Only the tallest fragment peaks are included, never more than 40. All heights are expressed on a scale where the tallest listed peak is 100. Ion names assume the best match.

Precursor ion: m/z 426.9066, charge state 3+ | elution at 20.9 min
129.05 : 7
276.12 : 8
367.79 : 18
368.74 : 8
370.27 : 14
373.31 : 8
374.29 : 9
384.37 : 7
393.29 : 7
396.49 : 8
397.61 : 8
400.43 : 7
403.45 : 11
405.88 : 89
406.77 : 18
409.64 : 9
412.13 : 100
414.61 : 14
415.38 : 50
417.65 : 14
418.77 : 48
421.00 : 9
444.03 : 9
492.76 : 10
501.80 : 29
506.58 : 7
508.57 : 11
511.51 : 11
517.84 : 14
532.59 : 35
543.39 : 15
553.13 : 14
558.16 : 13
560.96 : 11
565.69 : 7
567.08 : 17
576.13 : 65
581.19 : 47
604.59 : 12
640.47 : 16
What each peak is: none made
Plausible peptides: unassigned

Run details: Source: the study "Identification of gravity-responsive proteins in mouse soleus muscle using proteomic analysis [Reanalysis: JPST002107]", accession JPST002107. Species sampled: Mus musculus. The proteins had been digested by trypsin. Setup: LTQ Orbitrap Elite, CID. The fragment scans are low resolution (about ±0.5 m/z).